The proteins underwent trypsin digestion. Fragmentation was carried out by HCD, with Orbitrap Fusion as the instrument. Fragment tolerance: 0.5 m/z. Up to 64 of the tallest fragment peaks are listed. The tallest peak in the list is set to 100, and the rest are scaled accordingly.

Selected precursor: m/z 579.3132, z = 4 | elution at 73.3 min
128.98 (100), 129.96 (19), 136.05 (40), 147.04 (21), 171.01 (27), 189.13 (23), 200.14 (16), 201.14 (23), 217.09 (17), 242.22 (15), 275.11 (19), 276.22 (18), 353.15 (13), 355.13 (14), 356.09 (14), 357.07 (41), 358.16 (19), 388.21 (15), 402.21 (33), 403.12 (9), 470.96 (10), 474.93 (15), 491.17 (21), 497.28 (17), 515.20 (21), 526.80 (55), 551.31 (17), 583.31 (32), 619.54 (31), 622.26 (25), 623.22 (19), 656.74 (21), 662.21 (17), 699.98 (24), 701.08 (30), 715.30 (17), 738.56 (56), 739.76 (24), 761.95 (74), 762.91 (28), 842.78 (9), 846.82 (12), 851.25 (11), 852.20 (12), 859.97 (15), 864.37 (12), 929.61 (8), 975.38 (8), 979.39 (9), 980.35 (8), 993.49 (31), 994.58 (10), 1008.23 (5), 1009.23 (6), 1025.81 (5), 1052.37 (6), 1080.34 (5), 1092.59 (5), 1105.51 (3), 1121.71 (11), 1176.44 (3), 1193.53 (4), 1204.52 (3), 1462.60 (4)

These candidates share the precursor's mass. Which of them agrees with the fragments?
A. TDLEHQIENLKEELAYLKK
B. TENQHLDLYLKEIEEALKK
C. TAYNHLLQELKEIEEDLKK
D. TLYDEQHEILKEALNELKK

(A)
Counting the matched b and y ions gives 22 for A, 7 for B, 11 for C and 10 for D.

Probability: 0.99
Fragment ions: 128.98 y1-H2O, 136.05 Imm-Y, 147.04 y1, 189.13 a2, 217.09 b2, 275.11 y2, 388.21 y3, 497.28 y8²⁺, 551.31 y4, 619.54 y15³⁺, 622.26 y5, 738.56 y18³⁺, 846.82 b14²⁺, 859.97 y14²⁺, 864.37 y7, 993.49 y8, 994.58 y8 iso1, 1080.34 b9, 1121.71 y9, 1176.44 b10-NH3, 1193.53 b10